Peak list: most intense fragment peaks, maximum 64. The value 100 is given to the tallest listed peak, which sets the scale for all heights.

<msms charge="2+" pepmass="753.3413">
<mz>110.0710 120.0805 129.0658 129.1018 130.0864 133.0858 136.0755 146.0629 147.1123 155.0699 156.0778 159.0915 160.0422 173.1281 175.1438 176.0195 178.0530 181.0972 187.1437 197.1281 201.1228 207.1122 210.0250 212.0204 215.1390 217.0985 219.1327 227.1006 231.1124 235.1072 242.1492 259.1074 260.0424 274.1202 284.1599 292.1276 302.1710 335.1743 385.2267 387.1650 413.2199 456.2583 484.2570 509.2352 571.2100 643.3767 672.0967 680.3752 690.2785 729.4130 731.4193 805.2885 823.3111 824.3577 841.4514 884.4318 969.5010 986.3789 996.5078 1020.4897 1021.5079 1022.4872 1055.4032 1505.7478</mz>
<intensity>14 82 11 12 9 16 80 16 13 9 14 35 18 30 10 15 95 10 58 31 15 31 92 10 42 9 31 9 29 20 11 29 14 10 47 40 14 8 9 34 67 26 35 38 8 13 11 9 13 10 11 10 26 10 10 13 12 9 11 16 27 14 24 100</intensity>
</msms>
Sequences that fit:
1) FSGSGSGQDYSLTIS: highly likely, 85%
Mods: none | Formula: C64H96N16O26 | Monoisotopic mass: 1504.6682 Da | Precursor error: -0.1 ppm | Share of listed intensity explained: 25% | Cleavage: one end was not made by the enzyme | Residues whose order the peaks leave open: F1-S2, S4-D9, S11-T13, I14-S15
Annotation: 120.0805 (imm. F), 136.0755 (imm. Y), 201.1228 (y2-H2O+), 207.1122 (a2+), 217.0985 (b2-H2O+), 219.1327 (y2+), 235.1072 (b2+), 274.1202 (b3-H2O+), 292.1276 (b3+), 302.1710 (y3-H2O+), 690.2785 (b8-H2O+), 823.3111 (b9+), 986.3789 (b10+), 1055.4032 (b11-H2O+)

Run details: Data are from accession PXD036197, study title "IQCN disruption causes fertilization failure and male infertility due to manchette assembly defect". The material is from Mus musculus. Sample details: strain: C57BL/6J; material: testis; time: 8 weeks of age; extract: calmodulin immunoprecipitation eluate. Proteins were digested with trypsin. The mass spectrometer was Q Exactive HF. The peak lists were processed by MaxQuant, which moves fragments of known charge to their 1+ m/z.